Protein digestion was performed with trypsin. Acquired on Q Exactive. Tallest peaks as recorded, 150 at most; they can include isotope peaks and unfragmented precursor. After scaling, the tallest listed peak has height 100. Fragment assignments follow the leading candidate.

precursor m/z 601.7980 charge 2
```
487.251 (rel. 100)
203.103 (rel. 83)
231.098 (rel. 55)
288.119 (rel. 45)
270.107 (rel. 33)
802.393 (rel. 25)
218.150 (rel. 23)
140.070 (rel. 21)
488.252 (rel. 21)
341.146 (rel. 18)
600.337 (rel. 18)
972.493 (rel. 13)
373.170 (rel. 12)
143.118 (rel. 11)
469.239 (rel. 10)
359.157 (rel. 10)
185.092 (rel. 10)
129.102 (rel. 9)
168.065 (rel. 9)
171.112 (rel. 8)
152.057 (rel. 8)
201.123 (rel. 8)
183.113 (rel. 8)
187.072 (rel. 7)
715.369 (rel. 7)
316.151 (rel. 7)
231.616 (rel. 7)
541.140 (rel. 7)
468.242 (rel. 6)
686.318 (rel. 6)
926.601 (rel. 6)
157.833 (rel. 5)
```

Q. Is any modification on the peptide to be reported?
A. No, none.

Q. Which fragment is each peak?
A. 129.102 (y1-H2O+), 143.118 (GL-CO internal), 171.112 (GL internal), 187.072 (EG internal), 201.123 (y2-NH3+), 203.103 (a2+), 218.150 (y2+), 231.098 (b2+), 270.107 (b3-H2O+), 288.119 (b3+), 316.151 (y3-NH3+), 341.146 (PGDA internal), 373.170 (y4-NH3+), 469.239 (y5-H2O+), 487.251 (y5+), 488.252 (y5+ isotope), 715.369 (y7+), 802.393 (y8+), 972.493 (y10+)

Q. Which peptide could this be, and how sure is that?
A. TEGLSDIPGDAK - 0.99

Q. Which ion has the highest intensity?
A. m/z 487.251 is labelled y5+, which refers to the last 5 residues (PGDAK), charge 1+.

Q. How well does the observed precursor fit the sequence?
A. The deviation from the calculated m/z of 601.7986 is -1.0 ppm.

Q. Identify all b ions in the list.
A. b2 and b3.

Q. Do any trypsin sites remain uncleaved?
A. None present.